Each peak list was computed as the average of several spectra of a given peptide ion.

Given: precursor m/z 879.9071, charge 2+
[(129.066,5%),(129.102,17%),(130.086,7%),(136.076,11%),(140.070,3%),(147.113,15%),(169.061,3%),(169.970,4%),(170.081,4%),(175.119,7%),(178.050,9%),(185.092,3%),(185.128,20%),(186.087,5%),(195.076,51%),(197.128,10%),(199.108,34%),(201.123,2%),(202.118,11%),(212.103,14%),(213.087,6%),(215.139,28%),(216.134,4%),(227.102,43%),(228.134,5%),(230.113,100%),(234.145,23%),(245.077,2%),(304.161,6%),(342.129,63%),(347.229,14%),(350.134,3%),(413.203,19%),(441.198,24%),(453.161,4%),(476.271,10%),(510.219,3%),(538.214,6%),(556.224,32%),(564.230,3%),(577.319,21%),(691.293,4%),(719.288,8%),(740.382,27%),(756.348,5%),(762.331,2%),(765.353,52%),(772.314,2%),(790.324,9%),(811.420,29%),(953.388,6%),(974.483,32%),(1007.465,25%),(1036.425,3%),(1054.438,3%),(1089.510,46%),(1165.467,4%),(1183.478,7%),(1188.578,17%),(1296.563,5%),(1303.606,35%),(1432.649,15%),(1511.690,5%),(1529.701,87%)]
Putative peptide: TQPEDVDYAYTELSK
Confidence: 0.99
Molecular formula: C77H115N17O30 | Cleavages seen: 13 of 14
Marked peaks: b2 at 230.113 | y13 at 1529.701 | int. PED at 342.129 | y13++ at 765.353 | y9 at 1089.510 | int. PE at 227.102 | y11 at 1303.606 | int. PE-CO at 199.108 | y8 at 974.483 | int. PEDVD at 556.224 | y7 at 811.420 | y6 at 740.382 | int. PEDV at 441.198 | y2 at 234.145 | y5 at 577.319 | y10 at 1188.578 | y1-H2O at 129.102 | y1 at 147.113 | y12 at 1432.649 | y3 at 347.229 | b2-H2O at 212.103 | a2 at 202.118 | Imm-Y at 136.076 | y4 at 476.271 | int. PEDVDY at 719.288 | y1-NH3 at 130.086 | b2-NH3 at 213.087 | y13-H2O++ at 756.348 | y13-H2O at 1511.690 | b10-NH3 at 1165.467 | y2-H2O at 216.134 | int. DYA at 350.134 | int. LS at 201.123 | int. ED at 245.077

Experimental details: Sample species: Escherichia coli. Ions fragmented via HCD.